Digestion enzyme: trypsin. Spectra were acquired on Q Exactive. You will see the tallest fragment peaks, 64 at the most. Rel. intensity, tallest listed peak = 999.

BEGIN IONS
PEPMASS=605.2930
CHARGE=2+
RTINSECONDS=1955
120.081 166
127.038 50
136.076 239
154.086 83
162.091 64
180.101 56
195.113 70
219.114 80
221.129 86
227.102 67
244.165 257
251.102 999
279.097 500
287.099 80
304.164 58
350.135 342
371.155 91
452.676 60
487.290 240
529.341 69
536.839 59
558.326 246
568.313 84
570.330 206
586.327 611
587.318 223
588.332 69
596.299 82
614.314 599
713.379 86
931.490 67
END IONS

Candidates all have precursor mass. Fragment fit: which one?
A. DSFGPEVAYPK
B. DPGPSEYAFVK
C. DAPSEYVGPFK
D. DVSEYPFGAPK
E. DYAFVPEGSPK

The peptide is DYAFVPEGSPK (E). Looking at matched b and y ions, we get 2 for A, 0 for B, 1 for C, 1 for D and 6 for E.

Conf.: confident
Peaks accounted for: 244.165 y2; 614.314 y6; 713.379 y7; 931.490 y9; 279.097 b2; 350.135 b3; 251.102 a2; 219.114 internal-AF; 227.102 internal-PE; 371.155 internal-PEGS; 120.081 F immonium; 136.076 Y immonium